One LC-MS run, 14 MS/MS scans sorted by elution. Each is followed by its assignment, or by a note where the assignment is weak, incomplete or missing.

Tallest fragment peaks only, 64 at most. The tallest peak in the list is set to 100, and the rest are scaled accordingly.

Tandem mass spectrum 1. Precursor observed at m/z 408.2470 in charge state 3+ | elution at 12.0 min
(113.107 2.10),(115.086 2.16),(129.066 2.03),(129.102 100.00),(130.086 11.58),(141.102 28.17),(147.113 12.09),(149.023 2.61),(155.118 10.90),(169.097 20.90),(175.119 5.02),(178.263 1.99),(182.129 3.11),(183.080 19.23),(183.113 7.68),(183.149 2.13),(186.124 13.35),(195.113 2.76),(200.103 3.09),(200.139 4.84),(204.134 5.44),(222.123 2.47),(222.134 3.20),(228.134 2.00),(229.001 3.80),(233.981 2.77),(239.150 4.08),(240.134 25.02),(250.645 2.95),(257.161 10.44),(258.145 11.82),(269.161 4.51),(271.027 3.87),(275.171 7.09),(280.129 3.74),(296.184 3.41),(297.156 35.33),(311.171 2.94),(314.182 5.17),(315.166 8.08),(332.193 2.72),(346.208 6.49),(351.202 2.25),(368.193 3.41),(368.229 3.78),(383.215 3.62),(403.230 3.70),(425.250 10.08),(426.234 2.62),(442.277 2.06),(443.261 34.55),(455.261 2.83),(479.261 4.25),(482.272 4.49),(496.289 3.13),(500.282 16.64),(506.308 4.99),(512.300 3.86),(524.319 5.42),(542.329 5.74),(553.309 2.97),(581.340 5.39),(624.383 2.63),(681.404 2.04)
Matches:
#1 KAPAQK[Carbamidomethyl]VPAQK (medium, 75%)
Precursor neutral mass: 1221.719 Da
Peak labels: 129.102 -> y1-H2O, 297.156 -> internal-PAQ, 443.261 -> y4, 240.134 -> b5-NH3 2+, 147.113 -> y1, 258.145 -> y2-NH3, 130.086 -> y1-NH3, 257.161 -> y2-H2O, 425.250 -> y4-H2O, 183.113 -> b2-NH3, 275.171 -> y2, 346.208 -> y3, 542.329 -> y5, 581.340 -> internal-PAQK[Carbamidomethyl]V, 200.139 -> b2, 482.272 -> internal-PAQK[Carbamidomethyl], 479.261 -> b5-NH3, 512.300 -> y9 2+, 368.229 -> b4, 368.193 -> internal-APAQ, 222.134 -> y4 2+, 496.289 -> b5, 182.129 -> b2-H2O, 455.261 -> y8-NH3 2+, 426.234 -> y4-NH3, 351.202 -> b4-NH3, 681.404 -> b6

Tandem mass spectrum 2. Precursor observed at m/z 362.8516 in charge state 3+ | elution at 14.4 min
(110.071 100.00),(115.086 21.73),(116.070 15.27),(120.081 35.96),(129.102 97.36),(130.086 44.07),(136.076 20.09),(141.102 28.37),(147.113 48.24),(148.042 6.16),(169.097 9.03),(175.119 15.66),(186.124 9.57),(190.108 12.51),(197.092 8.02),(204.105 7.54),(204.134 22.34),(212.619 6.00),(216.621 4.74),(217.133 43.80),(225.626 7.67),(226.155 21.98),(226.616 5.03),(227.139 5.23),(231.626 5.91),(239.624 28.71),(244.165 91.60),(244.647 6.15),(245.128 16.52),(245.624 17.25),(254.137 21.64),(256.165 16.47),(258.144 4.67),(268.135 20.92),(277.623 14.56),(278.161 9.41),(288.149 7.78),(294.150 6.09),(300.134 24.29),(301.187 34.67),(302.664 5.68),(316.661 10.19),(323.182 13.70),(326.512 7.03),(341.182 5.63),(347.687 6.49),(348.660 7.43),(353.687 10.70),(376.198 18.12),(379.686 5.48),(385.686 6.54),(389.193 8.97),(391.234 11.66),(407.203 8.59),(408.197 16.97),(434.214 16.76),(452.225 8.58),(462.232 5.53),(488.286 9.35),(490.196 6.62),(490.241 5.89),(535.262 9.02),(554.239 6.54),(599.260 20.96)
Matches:
#1 HK[Carbamidomethyl]EM[Oxidation]PFPK (low, 55%)
#2 H[Carbamidomethyl]KEM[Oxidation]PFPK (very low, 15%)
The peaks do not settle the modification site.
Precursor neutral mass: 1085.533 Da
Peak labels for the first candidate: 110.071 -> imm H, 129.102 -> y1-H2O, 244.165 -> y2, 147.113 -> y1, 130.086 -> y1-NH3, 120.081 -> imm F, 300.134 -> b4 2+, 226.155 -> y2-H2O, 599.260 -> b4, 434.214 -> b3-H2O, 323.182 -> b2, 391.234 -> y3, 488.286 -> y4, 535.262 -> b4-CH4SO, 452.225 -> b3, 348.660 -> b5 2+, 244.647 -> y4 2+, 227.139 -> y2-NH3, 226.616 -> b3 2+

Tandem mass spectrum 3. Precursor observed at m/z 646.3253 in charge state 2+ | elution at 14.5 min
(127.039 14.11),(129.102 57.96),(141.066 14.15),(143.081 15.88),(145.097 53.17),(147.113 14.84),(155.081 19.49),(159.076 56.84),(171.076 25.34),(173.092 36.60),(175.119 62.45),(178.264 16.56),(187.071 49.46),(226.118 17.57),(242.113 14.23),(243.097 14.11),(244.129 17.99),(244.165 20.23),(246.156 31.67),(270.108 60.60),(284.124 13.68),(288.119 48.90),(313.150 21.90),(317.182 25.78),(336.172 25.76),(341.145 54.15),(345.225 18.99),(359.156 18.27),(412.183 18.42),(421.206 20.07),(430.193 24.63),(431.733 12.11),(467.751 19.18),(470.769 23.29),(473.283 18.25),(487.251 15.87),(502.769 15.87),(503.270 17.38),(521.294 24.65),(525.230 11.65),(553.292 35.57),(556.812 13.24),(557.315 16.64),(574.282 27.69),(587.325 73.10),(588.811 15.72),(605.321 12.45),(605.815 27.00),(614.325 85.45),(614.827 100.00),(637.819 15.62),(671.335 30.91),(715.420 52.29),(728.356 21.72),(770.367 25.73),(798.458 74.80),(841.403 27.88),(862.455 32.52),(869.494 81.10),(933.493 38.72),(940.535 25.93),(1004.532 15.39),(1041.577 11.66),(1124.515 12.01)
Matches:
#1 N[Deamidated]ATAAM[Oxidation]KNQVAR (high, 99%)
Precursor neutral mass: 1290.636 Da
Peak labels: 614.827 -> parent-CH4SO 2+ iso1, 614.325 -> parent-CH4SO 2+, 869.494 -> y8-CH4SO, 798.458 -> y7-CH4SO, 587.325 -> y5, 175.119 -> y1, 270.108 -> b3-H2O, 159.076 -> a2, 341.145 -> b4-H2O, 715.420 -> y6, 187.071 -> b2, 288.119 -> b3, 933.493 -> y8, 553.292 -> y10 2+, 862.455 -> y7, 246.156 -> y2, 940.535 -> y9-CH4SO, 521.294 -> y10-CH4SO 2+, 430.193 -> b5, 470.769 -> y9-CH4SO 2+, 345.225 -> y3, 412.183 -> b5-H2O, 359.156 -> b4, 473.283 -> y4, 244.129 -> internal-ATA, 226.118 -> internal-ATA-H2O, 503.270 -> y9 2+ iso1, 557.315 -> y11-CH4SO 2+ iso1, 502.769 -> y9 2+, 588.811 -> y11 2+, 1004.532 -> y9, 556.812 -> y11-CH4SO 2+, 431.733 -> y7 2+, 1041.577 -> y10-CH4SO

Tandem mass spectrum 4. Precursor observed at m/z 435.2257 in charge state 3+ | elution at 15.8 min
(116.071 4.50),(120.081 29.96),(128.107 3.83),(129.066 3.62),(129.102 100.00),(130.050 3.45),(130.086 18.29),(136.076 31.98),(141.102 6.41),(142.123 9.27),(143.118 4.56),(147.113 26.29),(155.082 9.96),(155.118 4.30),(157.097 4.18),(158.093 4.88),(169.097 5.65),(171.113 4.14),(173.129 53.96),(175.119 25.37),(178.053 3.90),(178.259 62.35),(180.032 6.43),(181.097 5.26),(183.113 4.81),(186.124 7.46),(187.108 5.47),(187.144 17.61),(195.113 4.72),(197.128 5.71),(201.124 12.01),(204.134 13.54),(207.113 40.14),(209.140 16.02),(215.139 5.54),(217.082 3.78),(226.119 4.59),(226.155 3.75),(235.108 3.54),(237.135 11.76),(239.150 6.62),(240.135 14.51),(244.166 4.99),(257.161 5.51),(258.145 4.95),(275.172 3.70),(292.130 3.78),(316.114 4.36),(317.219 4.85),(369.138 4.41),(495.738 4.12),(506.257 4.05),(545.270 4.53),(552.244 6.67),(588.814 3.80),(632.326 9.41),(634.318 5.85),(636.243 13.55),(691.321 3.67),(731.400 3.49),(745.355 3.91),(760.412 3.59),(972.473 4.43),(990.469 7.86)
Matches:
#1 ITVDDKH[Carbamidomethyl]YQK (low, 60%)
#2 ITVDDK[Carbamidomethyl]HYQK (very low, 15%)
The peaks do not settle the modification site.
Precursor neutral mass: 1302.655 Da
Peak labels for the first candidate: 129.102 -> y1-H2O, 136.076 -> imm Y, 147.113 -> y1, 130.086 -> y1-NH3, 187.144 -> a2, 990.469 -> y7, 197.128 -> b2-H2O, 215.139 -> b2, 257.161 -> y2-H2O, 258.145 -> y2-NH3, 545.270 -> y8 2+, 495.738 -> y7 2+, 275.172 -> y2, 760.412 -> y5

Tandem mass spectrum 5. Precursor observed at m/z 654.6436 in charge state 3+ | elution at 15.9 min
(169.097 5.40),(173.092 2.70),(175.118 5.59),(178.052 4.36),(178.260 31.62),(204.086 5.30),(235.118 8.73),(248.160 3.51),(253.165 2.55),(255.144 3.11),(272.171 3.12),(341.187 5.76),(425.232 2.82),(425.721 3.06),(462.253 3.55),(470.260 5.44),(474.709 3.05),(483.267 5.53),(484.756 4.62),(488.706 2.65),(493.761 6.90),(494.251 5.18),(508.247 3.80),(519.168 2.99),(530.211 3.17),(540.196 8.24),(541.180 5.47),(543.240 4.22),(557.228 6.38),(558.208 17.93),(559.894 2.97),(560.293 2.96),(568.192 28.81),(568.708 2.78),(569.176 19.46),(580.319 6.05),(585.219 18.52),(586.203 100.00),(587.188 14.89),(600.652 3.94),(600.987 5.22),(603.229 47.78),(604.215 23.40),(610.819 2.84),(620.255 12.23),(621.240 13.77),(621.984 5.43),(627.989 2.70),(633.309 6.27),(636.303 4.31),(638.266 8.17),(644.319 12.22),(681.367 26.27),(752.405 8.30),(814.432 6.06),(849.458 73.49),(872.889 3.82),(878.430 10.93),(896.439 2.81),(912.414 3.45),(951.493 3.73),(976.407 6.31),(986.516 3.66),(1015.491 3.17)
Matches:
#1 TAM[Oxidation]RVS[Phospho]PHHPAPTPNPR (fairly high, 95%)
Precursor neutral mass: 1960.909 Da
Peak labels: 849.458 -> y8, 681.367 -> y6, 644.319 -> b6-H3PO4, 878.430 -> b8-H3PO4, 752.405 -> y7, 493.761 -> y9 2+, 976.407 -> b8, 633.309 -> parent-CH4SO 3+, 341.187 -> y6 2+, 175.118 -> y1, 483.267 -> y4, 621.984 -> parent-H3PO4 3+, 484.756 -> y9-H2O 2+, 508.247 -> b9-H3PO4 2+, 986.516 -> y9, 1015.491 -> b9-H3PO4, 272.171 -> y2, 255.144 -> y2-NH3, 610.819 -> y11 2+, 425.232 -> y8 2+, 173.092 -> b2, 488.706 -> b8 2+

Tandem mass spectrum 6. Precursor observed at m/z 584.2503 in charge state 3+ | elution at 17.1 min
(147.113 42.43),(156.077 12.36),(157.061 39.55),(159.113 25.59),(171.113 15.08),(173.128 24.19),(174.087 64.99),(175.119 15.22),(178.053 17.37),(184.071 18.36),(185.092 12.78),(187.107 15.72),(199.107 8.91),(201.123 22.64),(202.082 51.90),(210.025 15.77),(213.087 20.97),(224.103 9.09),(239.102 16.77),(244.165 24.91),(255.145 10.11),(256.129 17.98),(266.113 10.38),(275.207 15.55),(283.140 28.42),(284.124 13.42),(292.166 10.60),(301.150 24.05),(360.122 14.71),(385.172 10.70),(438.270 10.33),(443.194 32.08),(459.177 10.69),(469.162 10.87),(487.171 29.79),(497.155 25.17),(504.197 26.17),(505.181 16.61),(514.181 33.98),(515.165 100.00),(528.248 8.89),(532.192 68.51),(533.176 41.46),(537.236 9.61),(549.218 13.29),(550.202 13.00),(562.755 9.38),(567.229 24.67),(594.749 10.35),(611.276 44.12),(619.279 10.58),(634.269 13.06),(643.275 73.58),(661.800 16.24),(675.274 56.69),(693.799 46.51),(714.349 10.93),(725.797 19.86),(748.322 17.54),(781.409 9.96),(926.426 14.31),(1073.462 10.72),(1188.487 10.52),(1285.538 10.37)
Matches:
#1 NSVTPDMM[Dioxidation]EEM[Oxidation]YKK (low, 45%)
#2 NSVTPDM[Dioxidation]MEEM[Oxidation]YKK (low, 40%)
The peaks do not settle the modification site.
Precursor neutral mass: 1749.729 Da
Peak labels for the first candidate: 643.275 -> y10-CH4SO 2+, 174.087 -> a2, 675.274 -> y10 2+, 202.082 -> b2, 693.799 -> y11-CH4SO 2+, 147.113 -> y1, 283.140 -> b3-H2O, 301.150 -> b3, 725.797 -> y11 2+, 184.071 -> b2-H2O, 275.207 -> y2, 284.124 -> b3-NH3, 714.349 -> y5, 1073.462 -> y8-CH4SO, 385.172 -> b4-NH3, 1188.487 -> y9-CH4SO, 1285.538 -> y10-CH4SO, 438.270 -> y3

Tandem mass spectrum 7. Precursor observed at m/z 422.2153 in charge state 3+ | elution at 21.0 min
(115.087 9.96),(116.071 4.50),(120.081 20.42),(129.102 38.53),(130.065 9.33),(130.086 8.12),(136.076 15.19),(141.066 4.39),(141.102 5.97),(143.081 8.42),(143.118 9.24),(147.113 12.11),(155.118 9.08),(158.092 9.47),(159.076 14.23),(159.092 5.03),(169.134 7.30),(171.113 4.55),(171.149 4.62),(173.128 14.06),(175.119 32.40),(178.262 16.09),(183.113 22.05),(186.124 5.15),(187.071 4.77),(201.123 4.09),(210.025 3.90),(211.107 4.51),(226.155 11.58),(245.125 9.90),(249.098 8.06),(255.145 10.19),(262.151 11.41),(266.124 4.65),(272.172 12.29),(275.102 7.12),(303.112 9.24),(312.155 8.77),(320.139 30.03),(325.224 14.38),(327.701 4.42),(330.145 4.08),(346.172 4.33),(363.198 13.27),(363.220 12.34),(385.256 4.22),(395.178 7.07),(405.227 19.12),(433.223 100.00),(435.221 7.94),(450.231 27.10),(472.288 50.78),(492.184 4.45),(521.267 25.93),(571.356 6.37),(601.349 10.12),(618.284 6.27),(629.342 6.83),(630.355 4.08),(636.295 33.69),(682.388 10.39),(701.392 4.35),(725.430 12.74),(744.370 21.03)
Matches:
#1 M[Dioxidation]RIPVDASTSR (fairly high, 85%)
Precursor neutral mass: 1263.624 Da
Peak labels: 433.223 -> b3, 636.295 -> y6, 175.119 -> y1, 320.139 -> b2, 450.231 -> y4, 521.267 -> y5, 744.370 -> b6, 405.227 -> a3, 159.076 -> internal-AS, 363.198 -> y3, 262.151 -> y2, 601.349 -> a5, 245.125 -> y2-NH3, 158.092 -> y1-NH3, 303.112 -> b2-NH3, 312.155 -> internal-PVD, 629.342 -> b5, 618.284 -> y6-H2O, 187.071 -> internal-DA, 141.066 -> internal-AS-H2O, 346.172 -> y3-NH3

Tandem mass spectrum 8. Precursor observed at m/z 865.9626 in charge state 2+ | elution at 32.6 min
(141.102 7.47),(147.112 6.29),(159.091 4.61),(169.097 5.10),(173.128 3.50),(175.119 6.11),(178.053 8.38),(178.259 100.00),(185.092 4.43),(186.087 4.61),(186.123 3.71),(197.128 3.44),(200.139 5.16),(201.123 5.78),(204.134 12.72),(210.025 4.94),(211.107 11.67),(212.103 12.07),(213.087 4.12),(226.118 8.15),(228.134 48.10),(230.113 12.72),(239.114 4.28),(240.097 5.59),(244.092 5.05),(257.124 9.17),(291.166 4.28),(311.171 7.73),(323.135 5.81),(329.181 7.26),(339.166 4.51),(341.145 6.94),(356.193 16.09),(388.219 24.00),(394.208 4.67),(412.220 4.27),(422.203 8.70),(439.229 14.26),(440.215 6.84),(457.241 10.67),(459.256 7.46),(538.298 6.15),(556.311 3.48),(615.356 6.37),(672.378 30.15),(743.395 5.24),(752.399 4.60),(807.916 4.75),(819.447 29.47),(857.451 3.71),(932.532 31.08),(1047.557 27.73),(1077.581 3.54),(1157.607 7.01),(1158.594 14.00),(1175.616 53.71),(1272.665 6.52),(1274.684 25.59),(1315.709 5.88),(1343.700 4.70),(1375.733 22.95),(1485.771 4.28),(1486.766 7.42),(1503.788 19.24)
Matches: none found
Precursor neutral mass: 1729.911 Da

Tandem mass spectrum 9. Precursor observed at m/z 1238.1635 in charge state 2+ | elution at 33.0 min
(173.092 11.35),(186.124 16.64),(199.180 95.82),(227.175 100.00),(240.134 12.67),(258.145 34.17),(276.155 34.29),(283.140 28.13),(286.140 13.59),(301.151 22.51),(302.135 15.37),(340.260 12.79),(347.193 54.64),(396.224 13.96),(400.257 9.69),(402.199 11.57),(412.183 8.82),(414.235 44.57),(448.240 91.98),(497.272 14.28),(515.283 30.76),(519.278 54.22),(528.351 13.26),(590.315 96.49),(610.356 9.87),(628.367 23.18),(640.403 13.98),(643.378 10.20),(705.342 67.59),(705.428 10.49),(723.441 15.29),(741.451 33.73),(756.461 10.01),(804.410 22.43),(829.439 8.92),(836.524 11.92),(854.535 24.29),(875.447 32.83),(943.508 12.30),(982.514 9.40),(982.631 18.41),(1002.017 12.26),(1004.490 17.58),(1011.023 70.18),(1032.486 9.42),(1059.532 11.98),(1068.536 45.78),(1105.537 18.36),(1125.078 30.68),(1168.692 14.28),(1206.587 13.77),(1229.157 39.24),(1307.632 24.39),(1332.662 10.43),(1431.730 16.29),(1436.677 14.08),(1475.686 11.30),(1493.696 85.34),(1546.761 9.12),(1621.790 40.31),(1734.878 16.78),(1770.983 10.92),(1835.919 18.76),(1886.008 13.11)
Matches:
#1 LILN[Deamidated]GKTLKGETTTEAVDAATAEK (high, 99%)
Precursor neutral mass: 2474.312 Da
Peak labels: 227.175 -> b2, 590.315 -> y6, 199.180 -> a2, 448.240 -> y4, 1493.696 -> y15, 1011.023 -> y20 2+, 705.342 -> y7, 347.193 -> y3, 519.278 -> y5, 1068.536 -> y21 2+, 414.235 -> internal-LN[Deamidated]GK, 1621.790 -> y16, 1229.157 -> parent-H2O 2+, 276.155 -> y2, 258.145 -> y2-H2O, 741.451 -> b7, 875.447 -> y9, 1125.078 -> y22 2+, 1307.632 -> y13, 854.535 -> b8, 301.151 -> internal-N[Deamidated]GK, 804.410 -> y8, 1835.919 -> y18, 982.631 -> b9, 1105.537 -> y11, 1004.490 -> y10, 1734.878 -> y17, 186.124 -> internal-GK, 302.135 -> internal-TEA, 723.441 -> b7-H2O, 1168.692 -> b11, 1436.677 -> y14, 640.403 -> b6, 1206.587 -> y12, 286.140 -> internal-LN[Deamidated]G, 1886.008 -> b18, 340.260 -> b3, 943.508 -> b18 2+, 1002.017 -> y20-H2O 2+, 1059.532 -> y21-H2O 2+, 836.524 -> b8-H2O, 402.199 -> internal-N[Deamidated]GKT, 173.092 -> internal-AT, 1475.686 -> y15-H2O, 1770.983 -> b17, 400.257 -> internal-GKTL, 982.514 -> y19 2+

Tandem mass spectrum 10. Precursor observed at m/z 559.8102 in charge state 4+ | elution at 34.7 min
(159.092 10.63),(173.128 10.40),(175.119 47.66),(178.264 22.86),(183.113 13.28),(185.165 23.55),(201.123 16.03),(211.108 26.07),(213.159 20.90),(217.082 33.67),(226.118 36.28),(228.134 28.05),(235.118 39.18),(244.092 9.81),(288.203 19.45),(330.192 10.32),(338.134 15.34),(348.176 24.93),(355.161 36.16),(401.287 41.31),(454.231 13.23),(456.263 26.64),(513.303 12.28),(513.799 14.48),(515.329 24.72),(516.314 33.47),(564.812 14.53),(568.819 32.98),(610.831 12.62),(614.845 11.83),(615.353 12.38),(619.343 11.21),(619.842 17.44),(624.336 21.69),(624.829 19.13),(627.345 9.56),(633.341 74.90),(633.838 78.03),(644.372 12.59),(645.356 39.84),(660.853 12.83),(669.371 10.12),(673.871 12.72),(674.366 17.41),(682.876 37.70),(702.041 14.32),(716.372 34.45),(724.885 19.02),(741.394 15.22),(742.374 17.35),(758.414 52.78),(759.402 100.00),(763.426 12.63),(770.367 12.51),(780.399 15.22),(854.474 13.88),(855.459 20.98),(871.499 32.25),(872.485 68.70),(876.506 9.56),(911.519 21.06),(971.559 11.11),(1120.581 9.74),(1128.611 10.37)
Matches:
#1 HPIKHQGLPQEVLNEN[Deamidated]LLR (fairly high, 90%)
#2 HPIKHQGLPQEVLN[Deamidated]ENLLR (very low, 5%)
The peaks do not settle the modification site.
Precursor neutral mass: 2235.212 Da
Peak labels for the first candidate: 759.402 -> y6, 633.838 -> b11 2+ iso1, 633.341 -> b11 2+, 872.485 -> y7, 175.119 -> y1, 401.287 -> y3, 645.356 -> y5, 235.118 -> b2, 682.876 -> b12 2+, 226.118 -> internal-PQ, 355.161 -> internal-PQE, 516.314 -> y4, 568.819 -> b10 2+, 228.134 -> internal-LN, 456.263 -> b8 2+, 185.165 -> internal-VL-CO, 624.336 -> b11-H2O 2+, 911.519 -> b8, 855.459 -> y7-NH3, 213.159 -> internal-VL, 288.203 -> y2, 624.829 -> b11-NH3 2+, 674.366 -> b12-NH3 2+, 742.374 -> y6-NH3, 741.394 -> y6-H2O, 854.474 -> y7-H2O, 454.231 -> internal-PQEV, 673.871 -> b12-H2O 2+, 971.559 -> y8, 330.192 -> b3-H2O, 244.092 -> internal-NE, 627.345 -> y5-H2O

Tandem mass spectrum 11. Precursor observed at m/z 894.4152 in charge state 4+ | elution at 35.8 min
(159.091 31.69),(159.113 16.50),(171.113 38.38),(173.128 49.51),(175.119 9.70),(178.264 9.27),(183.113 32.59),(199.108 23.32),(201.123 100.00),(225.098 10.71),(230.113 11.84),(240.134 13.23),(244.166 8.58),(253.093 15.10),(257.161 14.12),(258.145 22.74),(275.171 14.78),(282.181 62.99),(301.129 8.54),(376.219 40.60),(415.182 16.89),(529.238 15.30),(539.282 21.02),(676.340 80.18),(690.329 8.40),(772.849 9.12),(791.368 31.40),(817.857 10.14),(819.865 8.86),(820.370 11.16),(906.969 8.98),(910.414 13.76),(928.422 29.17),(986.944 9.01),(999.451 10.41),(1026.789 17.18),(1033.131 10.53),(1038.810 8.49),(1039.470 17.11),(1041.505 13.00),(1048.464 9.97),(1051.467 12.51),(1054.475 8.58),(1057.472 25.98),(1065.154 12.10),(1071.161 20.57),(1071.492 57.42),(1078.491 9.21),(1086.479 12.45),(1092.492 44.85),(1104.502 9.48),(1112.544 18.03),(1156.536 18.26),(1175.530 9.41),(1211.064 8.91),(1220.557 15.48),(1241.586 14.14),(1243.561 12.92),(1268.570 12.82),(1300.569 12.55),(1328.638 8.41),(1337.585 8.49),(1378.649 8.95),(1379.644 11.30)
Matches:
#1 LSVPTSEWQRGDVFTC[Carbamidomethyl]SVM[Oxidation]HEALHN[Deamidated]HYTQK (medium, 75%)
#2 LSVPTSEW[Oxidation]QRGDVFTC[Carbamidomethyl]SVMHEALHN[Deamidated]HYTQK (very low, 10%)
The peaks do not settle the modification site.
Precursor neutral mass: 3573.632 Da
Peak labels for the first candidate: 201.123 -> b2, 676.340 -> y5, 282.181 -> b3-H2O, 173.128 -> a2, 1092.492 -> y27 3+, 376.219 -> y3, 171.113 -> internal-PT-CO, 183.113 -> b2-H2O, 159.091 -> imm W, 791.368 -> y6, 928.422 -> y7, 199.108 -> internal-PT, 258.145 -> y2-NH3, 539.282 -> y4, 1112.544 -> y9, 415.182 -> internal-PTSE, 253.093 -> internal-HN[Deamidated], 275.171 -> y2, 1241.586 -> y10, 257.161 -> y2-H2O, 910.414 -> y7-H2O, 1041.505 -> y8, 1051.467 -> y17-H2O 2+, 230.113 -> internal-TQ, 1379.644 -> y11 iso1, 225.098 -> internal-HN[Deamidated]-CO, 1378.649 -> y11, 301.129 -> internal-HY

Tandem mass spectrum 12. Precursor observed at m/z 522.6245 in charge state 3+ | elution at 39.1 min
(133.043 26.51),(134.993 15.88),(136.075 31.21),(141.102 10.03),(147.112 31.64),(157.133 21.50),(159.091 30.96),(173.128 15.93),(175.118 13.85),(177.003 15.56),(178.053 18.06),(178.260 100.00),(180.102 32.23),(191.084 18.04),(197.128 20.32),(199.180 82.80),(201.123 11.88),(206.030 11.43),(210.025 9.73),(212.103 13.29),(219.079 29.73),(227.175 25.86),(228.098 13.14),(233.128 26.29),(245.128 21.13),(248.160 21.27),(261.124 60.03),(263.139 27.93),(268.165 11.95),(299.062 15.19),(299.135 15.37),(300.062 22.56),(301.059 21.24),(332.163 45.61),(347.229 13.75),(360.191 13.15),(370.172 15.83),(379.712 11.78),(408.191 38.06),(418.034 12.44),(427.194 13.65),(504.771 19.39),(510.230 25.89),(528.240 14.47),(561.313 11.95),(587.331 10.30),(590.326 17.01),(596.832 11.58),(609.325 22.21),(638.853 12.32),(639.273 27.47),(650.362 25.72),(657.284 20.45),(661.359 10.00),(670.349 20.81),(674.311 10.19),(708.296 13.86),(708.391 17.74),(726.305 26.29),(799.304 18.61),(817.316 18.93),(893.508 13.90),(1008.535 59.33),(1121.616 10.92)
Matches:
#1 ILM[Oxidation]AIN[Deamidated]GKVFDVTK (high, 99%)
Precursor neutral mass: 1564.852 Da
Peak labels: 199.180 -> a2, 1008.535 -> y9, 332.163 -> internal-LM[Oxidation]A, 147.112 -> y1, 227.175 -> b2, 609.325 -> y5, 248.160 -> y2, 670.349 -> y12 2+, 504.771 -> y9 2+, 708.391 -> y6, 893.508 -> y8, 347.229 -> y3, 561.313 -> y10 2+, 596.832 -> y11 2+, 1121.616 -> y10

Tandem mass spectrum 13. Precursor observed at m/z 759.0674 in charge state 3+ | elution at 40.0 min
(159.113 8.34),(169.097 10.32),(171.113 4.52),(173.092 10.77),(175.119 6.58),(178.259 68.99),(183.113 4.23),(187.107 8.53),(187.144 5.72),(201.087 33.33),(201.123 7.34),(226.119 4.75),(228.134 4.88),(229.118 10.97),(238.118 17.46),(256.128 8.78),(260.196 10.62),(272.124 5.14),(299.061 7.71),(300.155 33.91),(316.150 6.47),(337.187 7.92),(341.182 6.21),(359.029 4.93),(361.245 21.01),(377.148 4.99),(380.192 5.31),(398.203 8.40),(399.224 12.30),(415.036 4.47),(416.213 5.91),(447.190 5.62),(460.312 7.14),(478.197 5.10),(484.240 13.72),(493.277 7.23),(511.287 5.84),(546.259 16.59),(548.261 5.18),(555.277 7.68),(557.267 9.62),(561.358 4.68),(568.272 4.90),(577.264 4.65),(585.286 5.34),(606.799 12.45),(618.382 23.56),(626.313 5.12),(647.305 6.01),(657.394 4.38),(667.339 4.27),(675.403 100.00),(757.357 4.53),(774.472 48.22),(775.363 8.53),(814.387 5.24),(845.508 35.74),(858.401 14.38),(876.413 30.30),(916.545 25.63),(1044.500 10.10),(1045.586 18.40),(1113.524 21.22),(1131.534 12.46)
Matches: no confident match
Precursor neutral mass: 2274.180 Da

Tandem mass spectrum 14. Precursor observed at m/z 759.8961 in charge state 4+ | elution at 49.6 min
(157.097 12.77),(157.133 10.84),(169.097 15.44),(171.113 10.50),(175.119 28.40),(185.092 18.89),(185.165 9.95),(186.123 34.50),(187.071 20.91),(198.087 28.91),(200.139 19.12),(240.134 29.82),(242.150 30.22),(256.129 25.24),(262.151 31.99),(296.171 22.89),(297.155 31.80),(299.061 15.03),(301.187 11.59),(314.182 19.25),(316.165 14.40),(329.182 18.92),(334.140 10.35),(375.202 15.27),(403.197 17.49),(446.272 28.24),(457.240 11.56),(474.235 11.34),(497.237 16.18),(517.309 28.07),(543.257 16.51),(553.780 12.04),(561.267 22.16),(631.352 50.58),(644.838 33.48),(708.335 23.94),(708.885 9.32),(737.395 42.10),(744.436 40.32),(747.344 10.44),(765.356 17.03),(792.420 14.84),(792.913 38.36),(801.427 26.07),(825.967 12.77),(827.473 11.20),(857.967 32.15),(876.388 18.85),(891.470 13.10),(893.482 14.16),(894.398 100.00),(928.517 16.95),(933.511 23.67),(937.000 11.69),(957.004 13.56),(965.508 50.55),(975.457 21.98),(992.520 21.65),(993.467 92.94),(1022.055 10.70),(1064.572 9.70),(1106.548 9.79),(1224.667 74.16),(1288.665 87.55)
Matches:
#1 VAKGQPLC[Carbamidomethyl]VLSAMKMETVVTSPM[Oxidation]EGTVR selected as M+1 (low, 50%)
Precursor neutral mass: 3035.555 Da (M+1 peak)
Peak labels: 993.467 -> y9, 1224.667 -> b12, 175.119 -> y1, 708.335 -> y6, 975.457 -> y9-H2O, 403.197 -> y7 2+, 497.237 -> y9 2+, 171.113 -> b2

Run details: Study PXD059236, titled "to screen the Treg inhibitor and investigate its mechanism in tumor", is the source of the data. Source organism: Homo sapiens. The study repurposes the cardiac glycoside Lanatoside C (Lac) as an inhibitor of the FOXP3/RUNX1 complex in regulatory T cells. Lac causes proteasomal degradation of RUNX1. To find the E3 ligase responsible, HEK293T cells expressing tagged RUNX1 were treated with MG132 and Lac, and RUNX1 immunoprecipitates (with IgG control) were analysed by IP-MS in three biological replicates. Conditions of this sample: strain: HEK293T expressing RUNX1-Clu-Myc; genotype: overexpression of RUNX1-Clu-Myc; treatment: MG132 then Lanatoside C; dose: MG132 5 µM; time: MG132 1 h, then Lanatoside C 6 h. The peptides come from proteins digested with trypsin. These are HCD spectra acquired on Orbitrap Fusion Lumos.